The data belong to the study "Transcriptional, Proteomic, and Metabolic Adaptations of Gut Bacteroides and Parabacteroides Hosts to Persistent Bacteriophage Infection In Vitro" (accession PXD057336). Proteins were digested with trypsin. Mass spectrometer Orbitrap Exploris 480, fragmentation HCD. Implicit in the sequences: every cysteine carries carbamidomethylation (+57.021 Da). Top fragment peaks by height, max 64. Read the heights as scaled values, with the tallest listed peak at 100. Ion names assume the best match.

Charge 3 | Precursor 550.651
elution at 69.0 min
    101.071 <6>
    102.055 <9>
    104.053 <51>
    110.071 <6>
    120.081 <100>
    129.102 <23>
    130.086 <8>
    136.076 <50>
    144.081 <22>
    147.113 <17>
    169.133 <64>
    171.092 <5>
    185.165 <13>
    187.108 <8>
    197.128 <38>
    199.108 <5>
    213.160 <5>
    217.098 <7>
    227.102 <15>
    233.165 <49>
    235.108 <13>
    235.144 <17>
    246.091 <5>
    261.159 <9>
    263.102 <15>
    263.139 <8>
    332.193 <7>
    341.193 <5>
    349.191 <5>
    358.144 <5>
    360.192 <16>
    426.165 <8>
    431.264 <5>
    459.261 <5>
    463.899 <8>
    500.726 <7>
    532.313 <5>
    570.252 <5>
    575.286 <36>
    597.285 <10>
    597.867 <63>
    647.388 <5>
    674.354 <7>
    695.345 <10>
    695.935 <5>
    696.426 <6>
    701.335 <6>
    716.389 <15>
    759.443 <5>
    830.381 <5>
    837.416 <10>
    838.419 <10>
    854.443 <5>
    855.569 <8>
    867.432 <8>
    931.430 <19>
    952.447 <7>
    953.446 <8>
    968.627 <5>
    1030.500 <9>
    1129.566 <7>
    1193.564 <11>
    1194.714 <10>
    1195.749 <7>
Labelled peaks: 147.113 y1 +K, 968.627 y9, 1194.714 y11 +PE, 597.867 y11(2+), 647.388 y12(2+) +V, 695.935 y13(2+) +P, 129.102 y1-H2O, 130.086 y1-NH3, 101.071 a2, 102.055 immonium E, 104.053 immonium M
Suggested sequence: GAMPVPEISVARPVVK (90%)
Calculated monoisotopic mass: 1648.9334 Da | Explained intensity: 21% | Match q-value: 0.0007 | Residues the ladder does not order: G1-M3, P6-E7, I8-V15
Probable second peptide in the scan: FIPVYVTENM[Oxidation]VGHK, 3+, precursor 550.61. Ions: 261.159 b2, 341.193 y3, 701.335 y6, 830.381 y7, 931.430 y8, 1030.500 y9, 1193.564 y10